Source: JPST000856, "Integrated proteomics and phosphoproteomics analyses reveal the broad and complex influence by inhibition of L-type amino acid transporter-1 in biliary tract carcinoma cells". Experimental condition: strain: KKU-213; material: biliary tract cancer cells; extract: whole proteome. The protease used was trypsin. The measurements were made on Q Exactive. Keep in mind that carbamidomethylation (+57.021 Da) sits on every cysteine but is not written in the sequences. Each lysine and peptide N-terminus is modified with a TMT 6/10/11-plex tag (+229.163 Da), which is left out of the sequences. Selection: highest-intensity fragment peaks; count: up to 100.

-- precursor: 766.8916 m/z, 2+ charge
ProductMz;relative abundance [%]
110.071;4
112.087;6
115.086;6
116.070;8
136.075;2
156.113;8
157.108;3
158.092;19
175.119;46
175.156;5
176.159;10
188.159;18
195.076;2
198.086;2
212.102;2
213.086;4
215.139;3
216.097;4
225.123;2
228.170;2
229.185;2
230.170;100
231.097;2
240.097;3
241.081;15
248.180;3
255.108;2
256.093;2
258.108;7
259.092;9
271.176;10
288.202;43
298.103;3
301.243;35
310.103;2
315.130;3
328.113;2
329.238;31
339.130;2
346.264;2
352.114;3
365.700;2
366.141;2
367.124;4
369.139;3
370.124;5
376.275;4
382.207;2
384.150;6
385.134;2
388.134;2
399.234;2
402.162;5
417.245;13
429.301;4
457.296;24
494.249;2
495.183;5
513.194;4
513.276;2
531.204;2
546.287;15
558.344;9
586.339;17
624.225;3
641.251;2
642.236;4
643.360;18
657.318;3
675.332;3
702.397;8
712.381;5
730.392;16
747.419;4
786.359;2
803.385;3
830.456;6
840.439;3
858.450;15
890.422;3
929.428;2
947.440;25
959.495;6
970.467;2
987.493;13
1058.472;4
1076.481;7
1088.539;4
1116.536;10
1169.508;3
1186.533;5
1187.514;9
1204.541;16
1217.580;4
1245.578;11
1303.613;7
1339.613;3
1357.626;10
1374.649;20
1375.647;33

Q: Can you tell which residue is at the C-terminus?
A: Arginine (R)

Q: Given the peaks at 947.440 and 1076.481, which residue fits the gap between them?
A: A gap of 129.041 fits glutamate (E), residue mass 129.043.

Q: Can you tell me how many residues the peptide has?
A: It has 11 residues.

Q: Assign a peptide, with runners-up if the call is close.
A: VQEGSQEEELR
Est. probability: 99%

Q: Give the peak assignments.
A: 175.12 [y1+] | 288.20 [y2+] | 417.25 [y3+] | 546.29 [y4+] | 675.33 [y5+] | 803.39 [y6+] | 890.42 [y7+] | 947.44 [y8+] | 1076.48 [y9+] | 1204.54 [y10+] | 329.24 [b1+] | 457.30 [b2+] | 586.34 [b3+] | 643.36 [b4+] | 730.39 [b5+] | 858.45 [b6+] | 987.49 [b7+] | 1116.54 [b8+] | 1245.58 [b9+] | 157.11 [y1-H2O+] | 158.09 [y1-NH3+] | 271.18 [y2-NH3+] | 399.23 [y3-H2O+] | 657.32 [y5-H2O+] | 786.36 [y6-NH3+] | 929.43 [y8-H2O+] | 1058.47 [y9-H2O+] | 1186.53 [y10-H2O+] | 1187.51 [y10-NH3+] | 712.38 [b5-H2O+] | 840.44 [b6-H2O+] | 970.47 [b7-NH3+] | 301.24 [a1+] | 429.30 [a2+] | 558.34 [a3+] | 702.40 [a5+] | 830.46 [a6+] | 959.50 [a7+] | 1088.54 [a8+] | 1217.58 [a9+] | 198.09 [internal-SQ-H2O] | 216.10 [internal-SQ] | 231.10 [internal-EE-CO] | 240.10 [internal-QE-H2O] | 241.08 [internal-EE-H2O] | 258.11 [internal-QE] | 259.09 [internal-EE] | 315.13 [internal-QEG] | 370.12 [internal-EEE-H2O] | 388.13 [internal-EEE] | 402.16 [internal-QEGS] | 112.09 [Imm-R-NH3] | 230.17 [intact tag]

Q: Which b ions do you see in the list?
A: b1, b2, b3, b4, b5, b6, b7, b8 and b9.

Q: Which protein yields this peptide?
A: FYVE and coiled-coil domain-containing protein 1 (FYCO1, Q9BQS8), residues 605 to 615.